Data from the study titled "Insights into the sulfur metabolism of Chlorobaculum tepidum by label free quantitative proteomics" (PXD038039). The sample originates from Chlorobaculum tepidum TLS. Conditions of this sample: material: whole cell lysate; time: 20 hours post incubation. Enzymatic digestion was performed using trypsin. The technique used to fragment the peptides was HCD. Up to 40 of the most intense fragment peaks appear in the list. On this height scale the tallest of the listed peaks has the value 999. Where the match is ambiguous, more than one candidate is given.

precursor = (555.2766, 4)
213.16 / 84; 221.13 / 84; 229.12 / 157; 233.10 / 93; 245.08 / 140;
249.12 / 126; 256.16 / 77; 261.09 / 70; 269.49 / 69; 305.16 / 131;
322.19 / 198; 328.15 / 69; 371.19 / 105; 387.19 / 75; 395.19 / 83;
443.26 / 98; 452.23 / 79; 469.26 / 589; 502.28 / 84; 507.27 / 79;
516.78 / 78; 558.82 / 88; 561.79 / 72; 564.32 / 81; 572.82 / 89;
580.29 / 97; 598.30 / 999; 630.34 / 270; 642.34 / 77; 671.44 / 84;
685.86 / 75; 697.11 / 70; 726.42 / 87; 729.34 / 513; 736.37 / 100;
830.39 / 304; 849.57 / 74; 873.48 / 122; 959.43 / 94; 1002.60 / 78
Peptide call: KGEKPSVFTGLDETMEFFR (99%)
PTMs: none | Chemical formula: C100H152N24O31S | Theoretical neutral mass: 2217.0776 Da | Precursor error: -0.1 ppm | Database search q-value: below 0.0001 | Protein: coproporphyrin ferrochelatase (CT0763, Q8KEC6) | Position in protein: 216-234 | Organism: Chlorobaculum tepidum | Neutral mass: 2217.077 Da | Order not fixed by the main ion series: K1-K4, P5-V7, T9-L11, F18-R19
Fragment ions: 598.30 [y4], 469.26 [y3], 729.34 [y5], 830.39 [y6], 630.34 [b12++], 322.19 [y2], 229.12 [internal LD], 245.08 [internal DE], 305.16 [y2-NH3], 249.12 [internal FT], 873.48 [b8], 736.37 [b14-H2O++], 443.26 [b4], 580.29 [y4-H2O], 959.43 [y7], 233.10 [internal TM], 572.82 [b11++], 726.42 [b7], 221.13 [internal FT-CO], 452.23 [y3-NH3], 507.27 [b10-H2O++], 387.19 [internal TGLD], 261.09 [internal ME]